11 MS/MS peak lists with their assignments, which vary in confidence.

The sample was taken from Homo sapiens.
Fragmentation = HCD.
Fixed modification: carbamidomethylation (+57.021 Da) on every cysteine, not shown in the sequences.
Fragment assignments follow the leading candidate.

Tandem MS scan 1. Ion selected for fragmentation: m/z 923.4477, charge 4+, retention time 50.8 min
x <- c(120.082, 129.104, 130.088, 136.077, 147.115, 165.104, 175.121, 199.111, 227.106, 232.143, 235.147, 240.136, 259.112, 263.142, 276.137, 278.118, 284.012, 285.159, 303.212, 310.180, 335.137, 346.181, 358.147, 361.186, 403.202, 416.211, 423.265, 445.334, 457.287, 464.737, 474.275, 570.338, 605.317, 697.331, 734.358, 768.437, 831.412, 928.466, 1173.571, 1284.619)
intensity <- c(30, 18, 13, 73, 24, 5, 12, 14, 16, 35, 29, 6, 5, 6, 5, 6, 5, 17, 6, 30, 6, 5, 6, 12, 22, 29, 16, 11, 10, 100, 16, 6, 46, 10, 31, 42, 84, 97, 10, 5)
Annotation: 175.12 -> y1, 232.14 -> y2, 361.19 -> y3, 474.28 -> y4, 605.32 -> y5, 734.36 -> y6, 831.41 -> y7, 416.21 -> y7^2, 928.47 -> y8, 464.74 -> y8^2, 199.11 -> internal PE-CO, 227.11 -> internal PE, 358.15 -> internal PEM, 697.33 -> internal PPEMIE, 120.08 -> imm. F, 136.08 -> imm. Y
Top candidate: ADFGWSVHAPSLRRKTMCGTLDYLPPEMIEGR (90%)
Calculated monoisotopic mass: 3689.7905 Da
Observed mass: 3689.762 Da

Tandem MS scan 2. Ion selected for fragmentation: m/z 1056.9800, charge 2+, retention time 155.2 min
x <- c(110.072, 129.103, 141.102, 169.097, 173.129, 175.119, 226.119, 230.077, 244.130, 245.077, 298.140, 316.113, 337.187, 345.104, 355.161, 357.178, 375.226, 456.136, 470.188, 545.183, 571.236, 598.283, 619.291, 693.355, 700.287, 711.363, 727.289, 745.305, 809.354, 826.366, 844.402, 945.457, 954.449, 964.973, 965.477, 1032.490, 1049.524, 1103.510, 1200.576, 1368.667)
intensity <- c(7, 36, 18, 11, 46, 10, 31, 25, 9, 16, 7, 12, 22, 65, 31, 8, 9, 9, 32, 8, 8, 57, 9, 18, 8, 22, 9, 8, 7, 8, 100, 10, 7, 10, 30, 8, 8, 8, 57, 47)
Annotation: 375.23 -> y3, 619.29 -> y5, 844.40 -> y7, 945.46 -> y8, 1032.49 -> y9, 1103.51 -> y10, 1200.58 -> y11, 1368.67 -> y13, 745.31 -> b8, 298.14 -> b3-H2O, 355.16 -> b4-H2O, 727.29 -> b8-H2O, 173.13 -> a2, 141.10 -> internal AP-CO, 169.10 -> internal AP, 226.12 -> internal PQ, 230.08 -> internal N(deam)GG, 244.13 -> internal DK, 245.08 -> internal DE, 316.11 -> internal DEA, 337.19 -> internal APAP, 345.10 -> internal N(deam)GGD, 357.18 -> internal PAST, 470.19 -> internal PQED, 598.28 -> internal PQEDK
Top candidate: SLN(deam)GGDEAPAPASTPQEDKLD (90%)
Calculated monoisotopic mass: 2111.9495 Da
Observed mass: 2111.945 Da

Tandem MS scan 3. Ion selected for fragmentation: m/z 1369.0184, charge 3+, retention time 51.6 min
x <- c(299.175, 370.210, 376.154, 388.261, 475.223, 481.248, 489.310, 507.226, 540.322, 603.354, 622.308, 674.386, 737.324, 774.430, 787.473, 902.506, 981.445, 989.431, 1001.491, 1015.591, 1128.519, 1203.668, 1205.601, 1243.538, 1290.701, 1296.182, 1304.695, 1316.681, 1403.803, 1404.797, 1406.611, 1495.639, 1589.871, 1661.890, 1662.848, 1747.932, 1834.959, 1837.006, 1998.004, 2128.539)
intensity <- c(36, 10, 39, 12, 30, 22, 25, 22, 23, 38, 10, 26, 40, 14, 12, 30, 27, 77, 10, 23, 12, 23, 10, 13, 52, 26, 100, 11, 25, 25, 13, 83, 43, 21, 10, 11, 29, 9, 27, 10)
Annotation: 388.26 -> y3, 489.31 -> y4, 603.35 -> y5, 674.39 -> y6, 787.47 -> y7, 902.51 -> y8, 1015.59 -> y9, 1203.67 -> y11, 1290.70 -> y12, 1403.80 -> y13, 1589.87 -> y15, 1747.93 -> y17, 1834.96 -> y18, 1304.70 -> y25^2, 1296.18 -> y25-NH3^2, 299.18 -> internal LQG, 370.21 -> internal GLQA, 1404.80 -> y13 M+1
Top candidate: EKPQQVCWQRRLQGLQAYSSAGELSSTLDLANTLQK picked at isotope +1 (40%); else EKPQQVCWQRRLQGLQ(deam)AYSSAGELSSTLDLANTLQK (10%); else EKPQQVCWQRRLQ(deam)GLQAYSSAGELSSTLDLANTLQK (10%); else EKPQQVCWQ(deam)RRLQGLQAYSSAGELSSTLDLANTLQK (10%)
Observed mass: 4104.033 Da (M+1 peak)

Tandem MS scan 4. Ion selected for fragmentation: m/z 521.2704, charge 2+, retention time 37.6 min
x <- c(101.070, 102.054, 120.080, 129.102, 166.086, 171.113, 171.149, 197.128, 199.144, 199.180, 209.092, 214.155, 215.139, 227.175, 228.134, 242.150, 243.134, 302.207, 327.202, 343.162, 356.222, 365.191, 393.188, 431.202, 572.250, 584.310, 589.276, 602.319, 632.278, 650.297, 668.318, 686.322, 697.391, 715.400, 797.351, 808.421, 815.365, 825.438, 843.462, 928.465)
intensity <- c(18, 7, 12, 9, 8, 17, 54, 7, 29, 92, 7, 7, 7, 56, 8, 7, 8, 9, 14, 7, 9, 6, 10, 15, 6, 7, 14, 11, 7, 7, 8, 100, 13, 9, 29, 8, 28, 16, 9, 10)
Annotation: 166.09 -> y1, 431.20 -> y3, 589.28 -> y5, 686.32 -> y6, 815.37 -> y7, 928.47 -> y8, 227.18 -> b2, 356.22 -> b3, 572.25 -> y5-NH3, 668.32 -> y6-H2O, 797.35 -> y7-H2O, 199.18 -> a2, 215.14 -> internal LE-CO, 243.13 -> internal LE, 393.19 -> internal PGTH, 101.07 -> imm. Q, 102.05 -> imm. E, 120.08 -> imm. F
Top candidate: LLEPGTHQF (99%)
Calculated monoisotopic mass: 1040.5291 Da
Observed mass: 1040.526 Da

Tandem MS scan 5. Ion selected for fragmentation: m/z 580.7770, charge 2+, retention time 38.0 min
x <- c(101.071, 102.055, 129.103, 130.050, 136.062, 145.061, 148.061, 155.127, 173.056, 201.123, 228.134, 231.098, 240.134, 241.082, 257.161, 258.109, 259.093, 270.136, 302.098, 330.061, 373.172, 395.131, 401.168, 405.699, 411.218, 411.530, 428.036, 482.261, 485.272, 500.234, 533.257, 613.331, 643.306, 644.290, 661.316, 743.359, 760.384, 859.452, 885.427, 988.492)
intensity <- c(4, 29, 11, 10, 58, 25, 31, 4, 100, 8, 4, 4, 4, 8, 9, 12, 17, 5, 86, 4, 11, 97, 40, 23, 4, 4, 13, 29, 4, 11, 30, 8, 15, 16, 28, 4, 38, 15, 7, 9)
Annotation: 148.06 -> y1, 533.26 -> y4, 661.32 -> y5, 760.38 -> y6, 859.45 -> y7, 988.49 -> y8, 173.06 -> b1, 302.10 -> b2, 401.17 -> b3, 500.23 -> b4, 885.43 -> b7, 130.05 -> y1-H2O, 258.11 -> y2-H2O, 259.09 -> y2-NH3, 643.31 -> y5-H2O, 644.29 -> y5-NH3, 743.36 -> y6-NH3, 145.06 -> a1, 373.17 -> a3, 228.13 -> internal VQ, 257.16 -> internal QK, 485.27 -> internal VQKE, 101.07 -> imm. Q, 102.06 -> imm. E
Top candidate: (carb)-EEVVQKEQE (99%)
Calculated monoisotopic mass: 1159.5357 Da
Observed mass: 1159.539 Da

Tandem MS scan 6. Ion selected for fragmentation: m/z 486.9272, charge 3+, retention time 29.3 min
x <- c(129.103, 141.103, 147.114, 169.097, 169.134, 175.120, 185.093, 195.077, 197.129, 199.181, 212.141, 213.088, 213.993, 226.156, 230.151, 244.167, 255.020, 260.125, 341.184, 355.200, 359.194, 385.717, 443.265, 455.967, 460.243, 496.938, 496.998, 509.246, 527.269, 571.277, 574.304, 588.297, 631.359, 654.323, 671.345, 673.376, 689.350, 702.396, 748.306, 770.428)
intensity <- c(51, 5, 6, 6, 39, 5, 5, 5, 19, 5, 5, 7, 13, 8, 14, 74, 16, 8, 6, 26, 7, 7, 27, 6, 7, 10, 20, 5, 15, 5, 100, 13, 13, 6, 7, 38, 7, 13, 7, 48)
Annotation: 147.11 -> y1, 244.17 -> y2, 443.27 -> y4, 574.30 -> y5, 673.38 -> y6, 770.43 -> y7, 385.72 -> y7^2, 230.15 -> b2, 359.19 -> b3, 460.24 -> b4, 588.30 -> b5, 689.35 -> b6, 129.10 -> y1-H2O, 226.16 -> y2-H2O, 355.20 -> y3-NH3, 212.14 -> b2-H2O, 341.18 -> b3-H2O, 571.28 -> b5-NH3, 671.35 -> b6-H2O, 169.13 -> internal PV-CO, 197.13 -> internal PV, 527.27 -> internal PVMAQ
Top candidate: TKETQTPVMAQPK (99%)
Calculated monoisotopic mass: 1457.7548 Da
Observed mass: 1457.760 Da

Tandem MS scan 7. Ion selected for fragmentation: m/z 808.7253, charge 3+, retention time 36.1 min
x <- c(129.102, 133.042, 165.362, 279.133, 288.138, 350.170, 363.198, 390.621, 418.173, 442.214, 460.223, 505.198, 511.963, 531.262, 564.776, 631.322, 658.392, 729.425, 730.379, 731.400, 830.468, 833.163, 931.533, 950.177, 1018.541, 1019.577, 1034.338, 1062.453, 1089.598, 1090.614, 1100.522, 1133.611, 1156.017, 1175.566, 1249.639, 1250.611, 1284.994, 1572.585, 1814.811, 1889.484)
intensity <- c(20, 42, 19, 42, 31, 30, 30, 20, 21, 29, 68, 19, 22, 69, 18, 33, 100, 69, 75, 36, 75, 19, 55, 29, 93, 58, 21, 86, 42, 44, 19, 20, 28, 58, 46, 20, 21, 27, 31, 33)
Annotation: 363.20 -> y3, 658.39 -> y6, 729.43 -> y7, 830.47 -> y8, 931.53 -> y9, 1018.54 -> y10, 1089.60 -> y11, 1249.64 -> y12, 631.32 -> b7, 730.38 -> b8, 1062.45 -> b11, 1175.57 -> b12, 133.04 -> imm. C(cam)
Top candidate: SSSRGGVVCGDLCASTTAPVVSTR (90%)
Calculated monoisotopic mass: 2423.1533 Da
Observed mass: 2423.154 Da

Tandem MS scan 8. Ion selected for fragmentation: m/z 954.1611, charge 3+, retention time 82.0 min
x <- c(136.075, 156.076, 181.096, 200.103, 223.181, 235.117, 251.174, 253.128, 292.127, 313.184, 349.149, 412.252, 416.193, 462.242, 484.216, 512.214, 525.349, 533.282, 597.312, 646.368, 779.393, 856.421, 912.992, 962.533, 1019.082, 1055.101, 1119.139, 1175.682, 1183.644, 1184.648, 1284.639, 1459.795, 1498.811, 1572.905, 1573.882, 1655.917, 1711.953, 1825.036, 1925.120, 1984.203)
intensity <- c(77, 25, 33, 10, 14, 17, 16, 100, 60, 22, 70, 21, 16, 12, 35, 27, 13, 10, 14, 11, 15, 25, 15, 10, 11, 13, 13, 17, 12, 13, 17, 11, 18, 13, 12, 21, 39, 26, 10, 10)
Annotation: 156.08 -> y1, 253.13 -> y2, 416.19 -> y3, 1284.64 -> y11, 856.42 -> y16^2, 292.13 -> b2, 349.15 -> b3, 512.21 -> b4, 235.12 -> y2-H2O, 484.22 -> a4, 200.10 -> internal GAA, 313.18 -> internal IGAA, 136.08 -> imm. Y
Top candidate: YQGYIGAALVLGGVDVTGPHLYSIYPH (90%)
Calculated monoisotopic mass: 2859.4596 Da
Observed mass: 2859.461 Da

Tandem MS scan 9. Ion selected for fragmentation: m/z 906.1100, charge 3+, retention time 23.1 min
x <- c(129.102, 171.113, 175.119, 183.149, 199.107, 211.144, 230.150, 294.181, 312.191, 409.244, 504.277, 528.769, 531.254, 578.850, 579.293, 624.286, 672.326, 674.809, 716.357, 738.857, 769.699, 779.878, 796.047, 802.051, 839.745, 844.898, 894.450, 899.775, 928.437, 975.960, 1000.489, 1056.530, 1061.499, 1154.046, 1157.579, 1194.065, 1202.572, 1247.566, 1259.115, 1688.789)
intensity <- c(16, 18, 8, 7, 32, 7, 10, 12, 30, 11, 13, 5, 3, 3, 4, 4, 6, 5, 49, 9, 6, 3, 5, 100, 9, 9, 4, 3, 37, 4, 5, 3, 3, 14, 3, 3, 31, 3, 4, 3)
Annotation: 175.12 -> y1, 504.28 -> y4, 716.36 -> y6, 928.44 -> y8, 1056.53 -> y9, 528.77 -> y9^2, 1157.58 -> y10, 579.29 -> y10^2, 672.33 -> y12^2, 975.96 -> y18^2, 1154.05 -> y22^2, 1202.57 -> y23^2, 802.05 -> y23^3, 1259.12 -> y24^2, 839.75 -> y24^3, 199.11 -> b2, 312.19 -> b3, 409.24 -> b4, 779.88 -> b16^2, 894.45 -> b18^2, 1000.49 -> b20^2, 1194.07 -> y23-NH3^2, 294.18 -> b3-H2O, 171.11 -> a2, 899.78 -> precursor-H2O^3, 183.15 -> internal PL-CO, 211.14 -> internal PL, 230.15 -> internal TK
Top candidate: TPLPPTSAHGNVAEGETKPDPDVTER picked at isotope +1 (90%)
Calculated monoisotopic mass: 2714.3148 Da
Observed mass: 2715.308 Da (M+1 peak)

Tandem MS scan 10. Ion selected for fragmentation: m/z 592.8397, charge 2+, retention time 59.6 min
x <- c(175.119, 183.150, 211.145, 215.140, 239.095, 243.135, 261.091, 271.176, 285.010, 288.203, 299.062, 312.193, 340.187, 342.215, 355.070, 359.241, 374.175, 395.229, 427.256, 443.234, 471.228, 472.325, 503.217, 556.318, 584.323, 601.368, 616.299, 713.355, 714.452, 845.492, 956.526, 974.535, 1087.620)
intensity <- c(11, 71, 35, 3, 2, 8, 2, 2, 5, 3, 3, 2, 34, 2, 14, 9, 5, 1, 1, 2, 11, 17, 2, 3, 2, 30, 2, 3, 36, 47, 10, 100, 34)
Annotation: 175.12 -> y1, 288.20 -> y2, 359.24 -> y3, 472.33 -> y4, 601.37 -> y5, 714.45 -> y6, 845.49 -> y7, 974.54 -> y8, 1087.62 -> y9, 211.15 -> b2, 340.19 -> b3, 471.23 -> b4, 713.36 -> b6, 271.18 -> y2-NH3, 342.22 -> y3-NH3, 956.53 -> y8-H2O, 183.15 -> a2, 312.19 -> a3, 443.23 -> a4, 584.32 -> precursor-NH3^2, 215.14 -> internal LE-CO, 243.14 -> internal LE, 261.09 -> internal EM, 374.18 -> internal LEM, 427.26 -> internal LEIA, 503.22 -> internal EMLE
Top candidate: PLEMLEIALR (99%)
Calculated monoisotopic mass: 1183.6635 Da
Observed mass: 1183.665 Da

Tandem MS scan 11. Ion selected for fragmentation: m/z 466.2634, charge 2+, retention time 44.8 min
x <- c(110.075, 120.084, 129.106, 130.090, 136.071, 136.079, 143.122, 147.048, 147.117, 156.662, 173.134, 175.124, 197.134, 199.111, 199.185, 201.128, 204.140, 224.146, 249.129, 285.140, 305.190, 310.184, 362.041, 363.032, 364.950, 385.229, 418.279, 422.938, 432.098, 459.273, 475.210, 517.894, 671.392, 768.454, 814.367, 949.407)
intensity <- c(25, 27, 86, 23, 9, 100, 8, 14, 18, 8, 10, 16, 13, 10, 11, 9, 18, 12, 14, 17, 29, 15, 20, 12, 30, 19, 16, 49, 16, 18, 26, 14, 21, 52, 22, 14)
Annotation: 768.45 -> y7
Top candidate: YRHLGTGK (60%)
Observed mass: 930.512 Da